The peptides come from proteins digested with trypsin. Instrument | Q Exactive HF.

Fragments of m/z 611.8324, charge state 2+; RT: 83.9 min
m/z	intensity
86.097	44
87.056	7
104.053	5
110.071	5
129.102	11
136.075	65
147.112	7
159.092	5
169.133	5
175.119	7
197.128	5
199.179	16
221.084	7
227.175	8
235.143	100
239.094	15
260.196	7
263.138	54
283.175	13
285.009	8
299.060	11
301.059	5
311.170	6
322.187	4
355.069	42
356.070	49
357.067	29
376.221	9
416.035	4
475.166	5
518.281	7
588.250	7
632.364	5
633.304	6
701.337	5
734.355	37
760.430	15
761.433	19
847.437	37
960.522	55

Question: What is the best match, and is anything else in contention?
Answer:
1) YVILTDEELK (99%)

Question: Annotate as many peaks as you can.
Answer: y1 147.112, y2 260.196, y4 518.281, y5 633.304, y6 734.355, y7 847.437, y8 960.522, b2 263.138, b3 376.221, y1-H2O 129.102, a2 235.143, internal-IL-CO 199.179, internal-IL 227.175, internal-TDEE 475.166, immonium L/I 86.097, immonium Y 136.075

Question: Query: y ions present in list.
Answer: y1, y2, y4, y5, y6, y7 and y8.

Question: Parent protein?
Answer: Non-homologous end joining protein Ku (ku, A0ABN3Z7J4), residues 71 to 80.

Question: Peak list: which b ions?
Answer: b2 and b3.